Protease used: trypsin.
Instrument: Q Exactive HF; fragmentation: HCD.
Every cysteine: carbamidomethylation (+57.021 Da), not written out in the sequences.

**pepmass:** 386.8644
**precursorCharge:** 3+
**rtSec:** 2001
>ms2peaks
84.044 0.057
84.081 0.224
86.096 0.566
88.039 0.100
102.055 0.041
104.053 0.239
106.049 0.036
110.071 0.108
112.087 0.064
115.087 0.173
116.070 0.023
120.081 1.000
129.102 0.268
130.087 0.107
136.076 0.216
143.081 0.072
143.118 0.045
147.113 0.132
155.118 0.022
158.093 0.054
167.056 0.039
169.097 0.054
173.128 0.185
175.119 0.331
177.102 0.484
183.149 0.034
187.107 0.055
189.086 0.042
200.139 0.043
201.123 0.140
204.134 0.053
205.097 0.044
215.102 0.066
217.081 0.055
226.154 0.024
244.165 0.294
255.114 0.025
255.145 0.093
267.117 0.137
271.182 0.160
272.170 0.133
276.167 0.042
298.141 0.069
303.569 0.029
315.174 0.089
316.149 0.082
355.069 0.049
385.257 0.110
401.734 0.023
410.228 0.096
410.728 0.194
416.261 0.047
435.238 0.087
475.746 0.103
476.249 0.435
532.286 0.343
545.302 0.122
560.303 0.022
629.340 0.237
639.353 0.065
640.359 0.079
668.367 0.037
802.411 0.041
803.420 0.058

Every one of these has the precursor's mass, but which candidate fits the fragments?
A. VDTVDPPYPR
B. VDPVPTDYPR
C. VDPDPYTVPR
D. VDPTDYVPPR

A
Totals of matched b and y ions: 8 for A, 4 for B, 3 for C and 3 for D.

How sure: 99%
Annotated peaks: y4 = 532.286, y1 = 175.119, y5 = 629.340, Y immonium = 136.076, y2 = 272.170, D immonium = 88.039, y2-NH3 = 255.145, y5++ = 315.174, y3 = 435.238, b3 = 316.149, b3-H2O = 298.141, b2 = 215.102, R-NH3 immonium = 112.087, a2 = 187.107, y1-NH3 = 158.093